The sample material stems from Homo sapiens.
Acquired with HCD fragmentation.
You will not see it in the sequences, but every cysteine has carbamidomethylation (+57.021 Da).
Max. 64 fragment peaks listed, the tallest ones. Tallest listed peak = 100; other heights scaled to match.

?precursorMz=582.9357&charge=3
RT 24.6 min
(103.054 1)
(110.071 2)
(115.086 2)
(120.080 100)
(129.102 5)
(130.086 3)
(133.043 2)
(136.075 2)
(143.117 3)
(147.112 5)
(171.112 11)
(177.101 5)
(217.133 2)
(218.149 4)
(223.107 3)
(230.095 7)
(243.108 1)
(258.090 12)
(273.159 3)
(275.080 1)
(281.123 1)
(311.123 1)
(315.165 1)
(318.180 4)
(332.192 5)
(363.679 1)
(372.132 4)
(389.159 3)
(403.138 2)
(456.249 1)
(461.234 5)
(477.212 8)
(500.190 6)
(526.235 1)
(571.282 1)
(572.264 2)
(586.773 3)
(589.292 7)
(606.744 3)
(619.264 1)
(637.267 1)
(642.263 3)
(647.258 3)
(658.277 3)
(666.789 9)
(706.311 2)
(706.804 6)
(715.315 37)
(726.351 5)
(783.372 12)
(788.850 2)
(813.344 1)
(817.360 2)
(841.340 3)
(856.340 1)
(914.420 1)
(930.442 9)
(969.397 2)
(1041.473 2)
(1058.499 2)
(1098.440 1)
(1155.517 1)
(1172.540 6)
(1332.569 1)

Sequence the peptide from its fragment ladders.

The precursor sits at m/z 582.9357 with charge 3+, so the neutral mass is 1745.785 Da.

We read the y series from the C-terminus, starting from water plus a proton (19.018):
y1 147.112: +128.094 = K
y2 218.149: +71.037 = A
y3 332.192: +114.043 = N
y4 461.234: +129.042 = E
y5 589.292: +128.058 = Q
y6 726.351: +137.059 = H
y7 783.372: +57.021 = G
y8 930.442: +147.070 = F
y9 1058.499: +128.057 = Q
y10 1172.540: +114.041 = N
y11 1332.569: +160.029 = C(+57.02)
Step from the last y ion to MH+: 414.22 = a stretch of undetermined residues

b series from the N-terminal end, starting value H+ (1.007):
b2 171.112: +170.105 = a gap (could be A + V, or G + L/I, in either order)
b3 318.180: +147.068 = F
b(n) 817.360: +499.180 = a stretch of undetermined residues

Between the cleavages of b 318.180 and y 1332.569, by the precursor mass: 97.05 = P

These steps get as far as <170.105>FPCNQFGHQENAK, leaving the gaps open.

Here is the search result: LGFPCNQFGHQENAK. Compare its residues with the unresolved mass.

170.105: LG, 170.106 by calculation
Its calculated mass is 1745.794 Da, and the precursor gives 1745.785.

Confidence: 99%
Matched peaks: 110.071 is H immonium | 120.080 is F immonium | 129.102 is y1-H2O | 130.086 is y1-NH3 | 133.043 is C(cam) immonium | 143.117 is a2 | 147.112 is y1 | 171.112 is b2 | 218.149 is y2 | 230.095 is int(PC-CO) | 243.108 is int(NQ) | 258.090 is int(PC) | 275.080 is int(CN) | 315.165 is y3-NH3 | 318.180 is b3 | 332.192 is y3 | 363.679 is y6(2+) | 372.132 is int(PCN) | 403.138 is int(CNQ) | 461.234 is y4 | 477.212 is y12(3+) | 500.190 is int(PCNQ) | 526.235 is y13(3+) | 571.282 is y5-H2O | 572.264 is y5-NH3 | 586.773 is y10(2+) | 589.292 is y5 | 647.258 is int(PCNQF) | 658.277 is y11-NH3(2+) | 666.789 is y11(2+) | 706.311 is y12-H2O(2+) | 706.804 is y12-NH3(2+) | 715.315 is y12(2+) | 726.351 is y6 | 783.372 is y7 | 788.850 is y13(2+) | 817.360 is b7 | 930.442 is y8 | 1041.473 is y9-NH3 | 1058.499 is y9 | 1155.517 is y10-NH3 | 1172.540 is y10 | 1332.569 is y11